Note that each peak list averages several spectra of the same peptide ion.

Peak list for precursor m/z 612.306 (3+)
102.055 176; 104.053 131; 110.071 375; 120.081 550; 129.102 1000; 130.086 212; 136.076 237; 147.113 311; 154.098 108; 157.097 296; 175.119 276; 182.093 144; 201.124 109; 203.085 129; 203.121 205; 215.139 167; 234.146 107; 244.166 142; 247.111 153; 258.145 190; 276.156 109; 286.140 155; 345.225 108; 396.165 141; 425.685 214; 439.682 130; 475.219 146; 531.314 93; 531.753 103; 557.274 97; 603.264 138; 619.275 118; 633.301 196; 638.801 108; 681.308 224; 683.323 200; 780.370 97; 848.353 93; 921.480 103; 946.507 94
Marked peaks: y1 +K = 147.11; y2 +E = 276.16; y5 +GVV = 531.31; y13 2+ = 683.32; b2 +GV = 157.10; b3 +E = 286.14; y1-NH3 = 130.09; a2 = 129.10; a3 = 258.15; immonium E = 102.06; immonium M = 104.05
Proposed peptide: GVELAPGESVPMVGVVEK + a potassium ion in place of a proton (+37.956 Da) (site open)
Probability correct: 0.90
Taxon: Escherichia coli

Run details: The sample was prepared from Escherichia coli. These are HCD spectra.